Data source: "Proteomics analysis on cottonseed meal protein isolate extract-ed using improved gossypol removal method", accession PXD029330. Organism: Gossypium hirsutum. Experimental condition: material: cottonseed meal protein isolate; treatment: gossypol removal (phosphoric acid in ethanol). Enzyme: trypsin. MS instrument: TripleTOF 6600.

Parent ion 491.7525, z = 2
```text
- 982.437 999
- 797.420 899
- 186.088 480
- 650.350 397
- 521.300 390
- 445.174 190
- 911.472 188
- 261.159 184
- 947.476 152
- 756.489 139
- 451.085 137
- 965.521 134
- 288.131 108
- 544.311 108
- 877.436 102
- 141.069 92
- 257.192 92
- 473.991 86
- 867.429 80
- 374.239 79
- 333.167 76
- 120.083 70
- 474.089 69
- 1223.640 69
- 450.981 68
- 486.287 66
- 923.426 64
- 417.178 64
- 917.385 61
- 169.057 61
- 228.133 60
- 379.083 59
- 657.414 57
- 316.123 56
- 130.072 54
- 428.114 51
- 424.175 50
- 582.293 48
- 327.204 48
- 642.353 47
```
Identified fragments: y2 (261.159); y3 (374.239); y4 (521.300); y5 (650.350); y6 (797.420); y7 (911.472); b2 (186.088); b3-NH3 (316.123); b4-NH3 (445.174); int(LN) (228.133); imm. F (120.083)
Candidates:
1. ANFEFLNK: 65%
2. ANFEFINK: 35%